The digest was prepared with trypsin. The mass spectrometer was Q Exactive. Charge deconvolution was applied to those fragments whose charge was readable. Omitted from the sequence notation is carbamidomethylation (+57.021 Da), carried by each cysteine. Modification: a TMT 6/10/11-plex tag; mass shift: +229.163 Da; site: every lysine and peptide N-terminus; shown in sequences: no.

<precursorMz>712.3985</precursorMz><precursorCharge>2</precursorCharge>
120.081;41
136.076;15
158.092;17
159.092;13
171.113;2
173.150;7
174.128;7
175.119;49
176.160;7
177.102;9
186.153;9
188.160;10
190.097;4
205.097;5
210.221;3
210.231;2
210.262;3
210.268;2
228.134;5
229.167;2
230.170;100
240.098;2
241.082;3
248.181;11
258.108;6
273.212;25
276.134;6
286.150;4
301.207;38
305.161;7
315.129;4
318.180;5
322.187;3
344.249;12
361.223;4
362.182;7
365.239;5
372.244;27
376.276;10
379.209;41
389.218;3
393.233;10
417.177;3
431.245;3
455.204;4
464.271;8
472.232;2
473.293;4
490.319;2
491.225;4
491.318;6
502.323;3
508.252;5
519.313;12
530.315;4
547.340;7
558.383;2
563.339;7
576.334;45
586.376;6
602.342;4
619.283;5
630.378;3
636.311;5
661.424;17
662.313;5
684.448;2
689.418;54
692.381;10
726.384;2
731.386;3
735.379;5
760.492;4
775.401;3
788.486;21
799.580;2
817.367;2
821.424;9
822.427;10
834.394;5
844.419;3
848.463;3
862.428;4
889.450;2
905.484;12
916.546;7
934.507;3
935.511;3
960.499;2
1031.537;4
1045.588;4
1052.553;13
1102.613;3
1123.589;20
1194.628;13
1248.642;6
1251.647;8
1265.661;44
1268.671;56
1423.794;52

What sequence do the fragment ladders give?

The precursor at m/z 712.3985 with charge 2+ has a neutral mass of 1422.782 Da.

y series, C-terminal end first, starting from the mass of water plus a proton (19.018):
y1 175.119: +156.101 = R
y2 322.187: +147.068 = F
y3 379.209: +57.022 = G
y4 508.252: +129.043 = E
y5 636.311: +128.059 = Q
y6 735.379: +99.068 = V
y7 848.463: +113.084 = L/I
y8 905.484: +57.021 = G
y9 1052.553: +147.069 = F
y10 1123.589: +71.036 = A
Between the last y ion and the whole peptide (MH+): 300.20 = A with the terminal +229.16

b series, N-terminal end first, starting from the mass of a proton (1.007):
b1 301.207: +300.200 = A with the terminal +229.16
b2 372.244: +71.037 = A
b3 519.313: +147.069 = F
b4 576.334: +57.021 = G
b5 689.418: +113.084 = L/I
b6 788.486: +99.068 = V
b7 916.546: +128.060 = Q
b8 1045.588: +129.042 = E
b9 1102.613: +57.025 = G
Delta (MH+ - H2O - last b): 303.17 = maybe F + R; order not shown

We match the spectrum to AAFGLVQEGFR, calculated mass 1422.782 Da. The masses do not tell L from I, so that choice is not read from the ladders.

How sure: firm, 99%
Matched peaks:
mz,ion
120.081,immonium F
158.092,y1-NH3
171.113,int. GL
175.119,y1
177.102,int. FG-CO
205.097,int. FG
228.134,int. VQ
230.170,tag ion
240.098,int. QE-H2O
258.108,int. QE
273.212,a1
276.134,int. AFG
301.207,b1
305.161,y2-NH3
315.129,int. QEG
318.180,int. FGL
322.187,y2
344.249,a2
362.182,y3-NH3
372.244,b2
379.209,y3
389.218,int. AFGL
491.225,y4-NH3
491.318,a3
508.252,y4
519.313,b3
576.334,b4
619.283,y5-NH3
636.311,y5
661.424,a5
689.418,b5
735.379,y6
760.492,a6
788.486,b6
848.463,y7
905.484,y8
916.546,b7
1045.588,b8
1052.553,y9
1102.613,b9
1123.589,y10
1423.794,prec